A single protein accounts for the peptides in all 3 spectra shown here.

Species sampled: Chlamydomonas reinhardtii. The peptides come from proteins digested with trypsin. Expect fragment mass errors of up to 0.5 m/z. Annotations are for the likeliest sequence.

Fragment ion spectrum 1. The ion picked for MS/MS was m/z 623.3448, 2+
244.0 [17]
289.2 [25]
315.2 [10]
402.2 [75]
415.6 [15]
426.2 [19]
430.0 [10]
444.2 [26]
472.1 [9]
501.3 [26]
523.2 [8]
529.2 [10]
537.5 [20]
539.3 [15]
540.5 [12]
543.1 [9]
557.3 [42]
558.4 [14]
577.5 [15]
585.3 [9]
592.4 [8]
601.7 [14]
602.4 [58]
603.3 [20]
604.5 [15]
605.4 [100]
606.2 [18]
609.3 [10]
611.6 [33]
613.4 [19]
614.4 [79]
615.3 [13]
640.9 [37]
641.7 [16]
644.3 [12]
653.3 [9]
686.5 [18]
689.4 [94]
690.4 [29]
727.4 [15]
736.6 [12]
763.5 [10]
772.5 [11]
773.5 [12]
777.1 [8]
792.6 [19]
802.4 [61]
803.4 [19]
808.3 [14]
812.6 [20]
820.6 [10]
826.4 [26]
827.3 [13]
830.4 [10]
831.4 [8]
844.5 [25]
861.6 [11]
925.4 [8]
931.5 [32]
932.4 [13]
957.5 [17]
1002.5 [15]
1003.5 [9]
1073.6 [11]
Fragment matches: 289.2: y2, 402.2: y3, 501.3: y4, 602.4: y5, 689.4: y6, 802.4: y7, 931.5: y8, 1002.5: y9, 1073.6: y10, 537.5: y10++, 244.0: b3, 315.2: b4, 444.2: b5, 557.3: b6, 644.3: b7, 844.5: b9, 957.5: b10, 585.3: y5-NH3, 426.2: b5-H2O, 539.3: b6-H2O, 727.4: b8-H2O, 826.4: b9-H2O, 614.4: p-H2O++, 558.4: b6 isotope, 603.3: y5 isotope, 690.4: y6 isotope, 803.4: y7 isotope, 827.3: b9-H2O isotope, 932.4: y8 isotope, 1003.5: y9 isotope
Likeliest peptide: TAAAEISTVINR (99%)

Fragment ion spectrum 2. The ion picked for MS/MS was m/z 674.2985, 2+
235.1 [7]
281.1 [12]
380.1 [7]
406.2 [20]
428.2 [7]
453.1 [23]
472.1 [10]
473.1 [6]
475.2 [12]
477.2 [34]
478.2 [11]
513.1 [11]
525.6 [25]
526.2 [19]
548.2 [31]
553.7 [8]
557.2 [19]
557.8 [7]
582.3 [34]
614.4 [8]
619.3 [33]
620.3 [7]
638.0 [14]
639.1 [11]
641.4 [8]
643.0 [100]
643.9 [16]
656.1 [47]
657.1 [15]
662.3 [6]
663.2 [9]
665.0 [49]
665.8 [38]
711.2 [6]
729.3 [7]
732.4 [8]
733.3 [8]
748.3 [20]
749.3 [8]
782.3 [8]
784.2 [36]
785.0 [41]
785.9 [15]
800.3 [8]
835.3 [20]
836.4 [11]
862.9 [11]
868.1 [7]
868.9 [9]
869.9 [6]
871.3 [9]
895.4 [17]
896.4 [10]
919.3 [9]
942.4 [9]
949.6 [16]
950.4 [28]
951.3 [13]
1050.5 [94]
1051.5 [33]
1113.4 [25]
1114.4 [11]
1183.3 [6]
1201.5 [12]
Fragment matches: 406.2: y3, 477.2: y4, 548.2: y5, 619.3: y6, 748.3: y7, 835.3: y8, 950.4: y9, 1113.4: y10, 557.2: y10++, 235.1: b2, 513.1: b4, 729.3: b6, 800.3: b7, 871.3: b8, 942.4: b9, 1201.5: b11, 380.1: b3-H2O, 711.2: b6-H2O, 782.3: b7-H2O, 665.0: p-H2O++, 478.2: y4 isotope, 620.3: y6 isotope, 749.3: y7 isotope, 836.4: y8 isotope, 951.3: y9 isotope, 1114.4: y10 isotope
Likeliest peptide: FSYDSEAAAC(cam)VK (99%)

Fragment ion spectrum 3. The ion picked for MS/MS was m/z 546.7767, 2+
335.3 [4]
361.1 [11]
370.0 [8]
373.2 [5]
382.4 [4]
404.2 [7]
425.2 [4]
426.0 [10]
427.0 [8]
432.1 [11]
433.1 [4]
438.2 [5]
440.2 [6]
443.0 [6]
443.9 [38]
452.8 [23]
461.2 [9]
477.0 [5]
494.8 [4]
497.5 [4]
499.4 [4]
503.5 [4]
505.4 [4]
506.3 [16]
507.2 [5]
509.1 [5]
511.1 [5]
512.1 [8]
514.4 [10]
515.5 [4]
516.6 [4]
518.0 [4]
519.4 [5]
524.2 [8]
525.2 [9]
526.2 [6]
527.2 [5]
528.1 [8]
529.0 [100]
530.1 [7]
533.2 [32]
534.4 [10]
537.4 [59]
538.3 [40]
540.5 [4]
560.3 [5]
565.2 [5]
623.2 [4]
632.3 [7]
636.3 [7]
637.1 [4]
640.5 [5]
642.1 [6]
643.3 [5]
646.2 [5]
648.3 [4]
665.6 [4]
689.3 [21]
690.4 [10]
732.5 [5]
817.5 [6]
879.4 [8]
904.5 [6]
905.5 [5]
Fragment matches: 361.1: y2, 432.1: y3, 533.2: y4, 632.3: y5, 689.3: y6, 817.5: y7, 904.5: y8, 452.8: y8++, 404.2: b4, 461.2: b5, 560.3: b6, 443.9: y8-H2O++, 537.4: p-H2O++, 534.4: y4 isotope, 690.4: y6 isotope, 905.5: y8 isotope
Likeliest peptide: TSSQGVTAWR (99%)

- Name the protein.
  SRCR domain-containing protein (CHLRE_04g219050v5, A0A2K3DU40).